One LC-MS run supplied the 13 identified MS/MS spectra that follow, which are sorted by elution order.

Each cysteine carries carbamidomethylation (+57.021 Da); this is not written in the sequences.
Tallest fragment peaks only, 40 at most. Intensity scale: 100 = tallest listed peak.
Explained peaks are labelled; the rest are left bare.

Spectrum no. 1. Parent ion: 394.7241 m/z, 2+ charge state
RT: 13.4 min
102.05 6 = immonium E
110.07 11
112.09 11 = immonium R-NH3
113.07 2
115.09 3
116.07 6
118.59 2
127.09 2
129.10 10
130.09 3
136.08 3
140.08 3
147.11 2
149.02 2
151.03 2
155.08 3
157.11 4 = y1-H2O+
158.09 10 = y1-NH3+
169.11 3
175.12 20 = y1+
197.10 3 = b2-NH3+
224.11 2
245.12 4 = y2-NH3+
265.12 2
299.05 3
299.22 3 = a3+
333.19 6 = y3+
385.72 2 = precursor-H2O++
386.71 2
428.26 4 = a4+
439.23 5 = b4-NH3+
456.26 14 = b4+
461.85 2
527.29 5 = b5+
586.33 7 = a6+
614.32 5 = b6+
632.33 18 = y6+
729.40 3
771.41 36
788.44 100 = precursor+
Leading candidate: RGIEASR
Certainty: near certain
Elemental formula: C31H57N13O11
Calculated mass: 787.4300 Da

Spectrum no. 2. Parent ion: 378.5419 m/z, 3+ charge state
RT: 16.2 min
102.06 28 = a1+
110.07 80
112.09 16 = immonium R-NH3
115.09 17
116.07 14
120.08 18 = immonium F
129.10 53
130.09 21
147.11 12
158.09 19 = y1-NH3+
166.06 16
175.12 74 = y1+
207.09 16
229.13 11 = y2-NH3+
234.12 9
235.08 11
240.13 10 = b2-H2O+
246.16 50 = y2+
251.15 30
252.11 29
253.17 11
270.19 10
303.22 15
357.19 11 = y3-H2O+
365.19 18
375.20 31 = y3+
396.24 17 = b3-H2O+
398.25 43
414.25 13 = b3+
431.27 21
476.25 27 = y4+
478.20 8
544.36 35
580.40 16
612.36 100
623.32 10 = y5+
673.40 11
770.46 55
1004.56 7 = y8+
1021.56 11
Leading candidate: EKRPFTEAR
Certainty: near certain
Elemental formula: C49H80N16O15
Calculated mass: 1132.5989 Da
Looks chimeric with: IHNPELQKR/3 at m/z 378.89, with 251.15 [b2+], 303.22 [y2+], 365.19 [b3+], 431.27 [y3+], 544.36 [y4+], 673.40 [y5+], 770.46 [y6+], 1021.56 [y8+]

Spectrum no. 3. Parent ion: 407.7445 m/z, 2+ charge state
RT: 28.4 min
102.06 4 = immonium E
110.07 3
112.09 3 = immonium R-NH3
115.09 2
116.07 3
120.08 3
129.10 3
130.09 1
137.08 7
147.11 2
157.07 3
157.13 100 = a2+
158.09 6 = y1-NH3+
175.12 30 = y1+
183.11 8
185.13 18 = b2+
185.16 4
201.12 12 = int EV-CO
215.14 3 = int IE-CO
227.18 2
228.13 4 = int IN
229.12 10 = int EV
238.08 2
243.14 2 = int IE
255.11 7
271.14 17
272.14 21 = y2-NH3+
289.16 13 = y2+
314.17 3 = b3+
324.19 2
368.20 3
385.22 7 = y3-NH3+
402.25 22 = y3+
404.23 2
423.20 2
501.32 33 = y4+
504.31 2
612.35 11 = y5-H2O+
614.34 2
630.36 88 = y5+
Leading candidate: AIEVINR
Certainty: very likely
Other contenders: AIEVLNR [long shot]
Elemental formula: C35H63N11O11
Calculated mass: 813.4709 Da

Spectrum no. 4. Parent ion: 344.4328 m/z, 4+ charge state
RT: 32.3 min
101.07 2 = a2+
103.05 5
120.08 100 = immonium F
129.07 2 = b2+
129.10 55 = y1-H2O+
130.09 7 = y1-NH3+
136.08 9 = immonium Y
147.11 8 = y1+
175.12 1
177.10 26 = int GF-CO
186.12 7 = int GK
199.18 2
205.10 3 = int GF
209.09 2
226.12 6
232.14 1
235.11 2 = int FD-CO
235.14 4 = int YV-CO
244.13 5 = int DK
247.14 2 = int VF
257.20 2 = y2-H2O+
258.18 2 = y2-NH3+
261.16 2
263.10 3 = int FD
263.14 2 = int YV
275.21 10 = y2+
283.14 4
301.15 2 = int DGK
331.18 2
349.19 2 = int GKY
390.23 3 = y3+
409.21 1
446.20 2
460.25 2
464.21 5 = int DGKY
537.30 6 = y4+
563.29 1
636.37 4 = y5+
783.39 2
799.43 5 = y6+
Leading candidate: AGFDGKYVFDKK
Certainty: near certain
Elemental formula: C65H95N15O18
Calculated mass: 1373.6980 Da

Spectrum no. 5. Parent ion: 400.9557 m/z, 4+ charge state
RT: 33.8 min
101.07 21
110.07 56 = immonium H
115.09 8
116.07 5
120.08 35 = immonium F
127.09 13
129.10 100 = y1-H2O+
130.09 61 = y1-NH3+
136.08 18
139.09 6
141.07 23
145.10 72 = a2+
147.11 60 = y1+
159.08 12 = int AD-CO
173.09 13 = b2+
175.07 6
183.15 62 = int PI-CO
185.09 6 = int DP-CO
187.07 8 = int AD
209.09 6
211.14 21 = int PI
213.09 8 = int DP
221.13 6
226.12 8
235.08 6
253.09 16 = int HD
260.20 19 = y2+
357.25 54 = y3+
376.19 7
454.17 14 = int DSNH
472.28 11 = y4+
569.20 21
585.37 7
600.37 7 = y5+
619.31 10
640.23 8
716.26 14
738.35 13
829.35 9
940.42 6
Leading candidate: TADSNHDFLKDPIK
Certainty: very likely
Elemental formula: C70H109N19O24
Calculated mass: 1599.7893 Da

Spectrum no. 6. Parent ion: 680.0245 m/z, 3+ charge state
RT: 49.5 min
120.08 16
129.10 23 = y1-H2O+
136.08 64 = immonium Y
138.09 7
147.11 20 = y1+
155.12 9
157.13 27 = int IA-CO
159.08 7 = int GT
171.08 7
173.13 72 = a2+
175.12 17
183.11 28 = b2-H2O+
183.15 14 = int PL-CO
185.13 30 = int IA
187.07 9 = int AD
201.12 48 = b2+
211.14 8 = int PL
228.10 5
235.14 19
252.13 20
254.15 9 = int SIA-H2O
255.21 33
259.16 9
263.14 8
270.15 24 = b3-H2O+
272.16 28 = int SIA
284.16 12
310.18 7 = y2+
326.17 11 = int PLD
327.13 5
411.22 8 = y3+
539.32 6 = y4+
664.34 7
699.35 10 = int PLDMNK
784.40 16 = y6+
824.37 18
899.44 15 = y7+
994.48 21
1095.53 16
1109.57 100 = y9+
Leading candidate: VTSIALADGTPLDMNKTYK
Certainty: very likely
Elemental formula: C89H148N22O30S
Calculated mass: 2037.0452 Da

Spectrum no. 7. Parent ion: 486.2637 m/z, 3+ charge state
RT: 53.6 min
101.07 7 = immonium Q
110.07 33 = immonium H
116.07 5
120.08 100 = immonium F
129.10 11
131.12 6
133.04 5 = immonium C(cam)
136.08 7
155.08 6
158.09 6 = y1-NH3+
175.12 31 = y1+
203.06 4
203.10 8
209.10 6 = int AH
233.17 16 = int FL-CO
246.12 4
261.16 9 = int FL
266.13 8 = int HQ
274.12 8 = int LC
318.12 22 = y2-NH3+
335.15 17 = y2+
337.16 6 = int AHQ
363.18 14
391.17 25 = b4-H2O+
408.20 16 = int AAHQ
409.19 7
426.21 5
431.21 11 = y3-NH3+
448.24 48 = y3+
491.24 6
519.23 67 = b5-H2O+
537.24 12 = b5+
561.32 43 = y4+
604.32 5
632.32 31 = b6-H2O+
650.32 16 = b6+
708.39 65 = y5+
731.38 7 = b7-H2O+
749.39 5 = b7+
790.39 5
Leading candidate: EAAHQLVFLLCR
Certainty: near certain
Elemental formula: C65H105N19O17S
Calculated mass: 1455.7657 Da

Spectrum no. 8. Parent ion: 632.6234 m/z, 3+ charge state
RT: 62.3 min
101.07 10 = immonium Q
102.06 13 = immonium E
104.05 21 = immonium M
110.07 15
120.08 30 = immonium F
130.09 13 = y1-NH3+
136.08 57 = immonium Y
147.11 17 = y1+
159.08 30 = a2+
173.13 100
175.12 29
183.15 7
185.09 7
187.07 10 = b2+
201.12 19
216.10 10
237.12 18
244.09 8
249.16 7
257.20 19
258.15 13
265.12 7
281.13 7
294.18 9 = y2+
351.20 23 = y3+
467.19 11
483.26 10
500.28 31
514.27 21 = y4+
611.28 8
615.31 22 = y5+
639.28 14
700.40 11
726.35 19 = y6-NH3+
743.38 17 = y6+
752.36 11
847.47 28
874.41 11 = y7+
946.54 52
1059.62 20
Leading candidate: DANTTYLNEMQTYGFK
Certainty: near certain
Elemental formula: C83H122N20O29S
Calculated mass: 1894.8407 Da

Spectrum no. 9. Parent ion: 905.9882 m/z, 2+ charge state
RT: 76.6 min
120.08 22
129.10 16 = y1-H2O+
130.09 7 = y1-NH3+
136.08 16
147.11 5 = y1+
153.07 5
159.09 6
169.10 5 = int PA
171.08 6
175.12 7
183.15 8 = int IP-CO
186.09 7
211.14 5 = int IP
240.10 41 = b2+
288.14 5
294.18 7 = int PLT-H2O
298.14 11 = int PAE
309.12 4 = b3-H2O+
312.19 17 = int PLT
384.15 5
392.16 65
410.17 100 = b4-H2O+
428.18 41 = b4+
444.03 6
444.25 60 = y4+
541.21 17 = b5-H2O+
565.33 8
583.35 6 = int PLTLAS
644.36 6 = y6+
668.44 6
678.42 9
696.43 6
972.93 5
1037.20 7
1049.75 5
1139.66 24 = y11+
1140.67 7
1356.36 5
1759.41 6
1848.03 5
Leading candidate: [Gln->pyro-Glu]-QQSTMIPLTLASLPAEK
Certainty: very likely
Elemental formula: C80H135N19O26S
Calculated mass: 1809.9546 Da

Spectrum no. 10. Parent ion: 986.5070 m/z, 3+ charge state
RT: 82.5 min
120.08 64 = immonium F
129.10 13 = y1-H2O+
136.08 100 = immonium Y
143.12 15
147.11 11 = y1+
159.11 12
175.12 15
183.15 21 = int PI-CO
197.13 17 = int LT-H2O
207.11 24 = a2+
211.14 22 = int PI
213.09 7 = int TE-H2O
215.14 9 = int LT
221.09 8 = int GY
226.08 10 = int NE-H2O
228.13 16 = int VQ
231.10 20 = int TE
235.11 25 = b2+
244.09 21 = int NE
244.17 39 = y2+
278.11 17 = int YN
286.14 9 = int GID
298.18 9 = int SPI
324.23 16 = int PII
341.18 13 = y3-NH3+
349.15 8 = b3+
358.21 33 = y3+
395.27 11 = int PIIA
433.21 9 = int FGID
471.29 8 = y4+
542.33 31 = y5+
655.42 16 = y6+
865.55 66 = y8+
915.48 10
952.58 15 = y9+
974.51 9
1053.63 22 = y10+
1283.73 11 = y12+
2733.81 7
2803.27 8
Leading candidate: AYNEFGIDFVQGYGLTETSPIIALNPK
Certainty: very likely
Elemental formula: C137H205N31O42
Calculated mass: 2956.4858 Da

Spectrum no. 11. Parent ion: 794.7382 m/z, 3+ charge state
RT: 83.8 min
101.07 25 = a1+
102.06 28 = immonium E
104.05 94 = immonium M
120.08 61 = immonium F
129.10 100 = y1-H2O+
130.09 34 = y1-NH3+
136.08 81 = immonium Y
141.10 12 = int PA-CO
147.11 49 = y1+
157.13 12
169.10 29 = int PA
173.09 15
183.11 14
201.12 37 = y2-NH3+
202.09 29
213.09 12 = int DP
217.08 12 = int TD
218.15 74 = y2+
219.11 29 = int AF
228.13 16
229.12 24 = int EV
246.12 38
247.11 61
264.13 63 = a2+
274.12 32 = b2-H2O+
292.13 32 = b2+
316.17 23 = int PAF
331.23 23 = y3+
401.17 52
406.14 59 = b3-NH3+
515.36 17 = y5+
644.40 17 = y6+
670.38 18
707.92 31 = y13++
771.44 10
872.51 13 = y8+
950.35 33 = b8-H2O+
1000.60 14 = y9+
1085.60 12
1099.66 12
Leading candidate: QYMAEETDPAFVKEVEALIAK
Certainty: near certain
Elemental formula: C107H168N24O35S
Calculated mass: 2381.1825 Da

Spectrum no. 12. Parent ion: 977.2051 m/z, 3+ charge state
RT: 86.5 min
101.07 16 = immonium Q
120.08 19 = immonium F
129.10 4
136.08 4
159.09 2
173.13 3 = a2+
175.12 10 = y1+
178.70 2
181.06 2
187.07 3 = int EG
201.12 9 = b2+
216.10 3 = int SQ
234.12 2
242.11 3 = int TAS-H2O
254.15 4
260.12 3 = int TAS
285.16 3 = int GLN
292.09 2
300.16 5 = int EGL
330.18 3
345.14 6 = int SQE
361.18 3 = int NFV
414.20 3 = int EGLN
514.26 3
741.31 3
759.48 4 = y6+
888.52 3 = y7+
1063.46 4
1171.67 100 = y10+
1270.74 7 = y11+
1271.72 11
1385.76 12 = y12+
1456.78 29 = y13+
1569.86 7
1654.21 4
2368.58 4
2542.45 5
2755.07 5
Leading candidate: ISQEGLNFVTASILADVPSVEKTELIR
Certainty: very likely
Elemental formula: C130H217N33O43
Calculated mass: 2928.5808 Da

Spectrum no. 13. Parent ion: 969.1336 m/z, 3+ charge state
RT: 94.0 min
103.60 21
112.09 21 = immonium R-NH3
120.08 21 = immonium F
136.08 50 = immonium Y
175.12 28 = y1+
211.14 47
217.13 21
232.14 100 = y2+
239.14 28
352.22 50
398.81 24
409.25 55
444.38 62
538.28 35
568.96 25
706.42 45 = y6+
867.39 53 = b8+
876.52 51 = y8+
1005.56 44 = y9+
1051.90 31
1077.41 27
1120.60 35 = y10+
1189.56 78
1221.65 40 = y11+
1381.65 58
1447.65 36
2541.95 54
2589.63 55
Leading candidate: SPYFDGTVMGGDLIACTDEGLFTLLGR
Certainty: very likely
Elemental formula: C128H197N31O42S2
Calculated mass: 2904.3674 Da

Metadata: Comparative genomics of bovine digital dermatitis treponemes, human treponemes and a bovine gastrointestinal treponeme, supported by shotgun proteomics of the sequenced strains grown in routine culture. Proteomes were used to confirm expression of genes unique to bovine strains, such as the phosphate utilisation cluster and the mannuronic acid sugar pathway. Conditions of this sample: material: cell pellet. Proteolytic enzyme: trypsin. MS instrument: Q Exactive.